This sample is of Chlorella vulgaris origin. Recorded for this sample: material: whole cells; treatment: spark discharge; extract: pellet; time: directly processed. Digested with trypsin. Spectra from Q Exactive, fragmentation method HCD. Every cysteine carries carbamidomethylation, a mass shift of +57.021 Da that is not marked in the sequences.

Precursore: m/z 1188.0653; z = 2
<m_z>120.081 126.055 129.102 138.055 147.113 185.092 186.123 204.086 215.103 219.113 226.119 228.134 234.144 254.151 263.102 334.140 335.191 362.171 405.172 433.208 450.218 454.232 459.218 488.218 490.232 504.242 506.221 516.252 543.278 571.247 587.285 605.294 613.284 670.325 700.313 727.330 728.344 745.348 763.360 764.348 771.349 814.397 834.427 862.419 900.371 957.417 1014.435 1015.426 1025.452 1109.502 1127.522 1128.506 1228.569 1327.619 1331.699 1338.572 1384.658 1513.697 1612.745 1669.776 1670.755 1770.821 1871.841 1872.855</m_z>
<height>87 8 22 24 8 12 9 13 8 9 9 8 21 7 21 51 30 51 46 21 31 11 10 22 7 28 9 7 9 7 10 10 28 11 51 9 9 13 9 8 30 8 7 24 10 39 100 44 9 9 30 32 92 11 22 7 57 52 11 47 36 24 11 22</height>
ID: VDFAATTGVEGVTLGGEASYDTSK [very strong]
Mods: none; Formula: C102H159N25O40; Calculated mass: 2374.1176 Da; Bonds covered: 21 of 23; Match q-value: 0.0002; Observed mass: 2374.116 Da
Marked peaks: y10+ at 1014.435, y12+ at 1228.569, F immonium at 120.081, y14+ at 1384.658, y15+ at 1513.697, b3+ at 362.171, y6+ at 700.313, int. DFA at 334.140, y17+ at 1669.776, y9+ at 957.417, y4+ at 450.218, y3+ at 335.191, y7+ at 771.349, y11+ at 1127.522, b5+ at 504.242, y5+ at 613.284, b9+ at 862.419, y18+ at 1770.821, y1-H2O+ at 129.102, int. DF at 263.102, y2+ at 234.144, b4+ at 433.208, b8-H2O+ at 745.348, y16+ at 1612.745, y13+ at 1327.619, b6-H2O+ at 587.285, b6+ at 605.294, b8+ at 763.360, int. FA at 219.113, y11-H2O+ at 1109.502, y1+ at 147.113, int. LGG at 228.134, b2+ at 215.103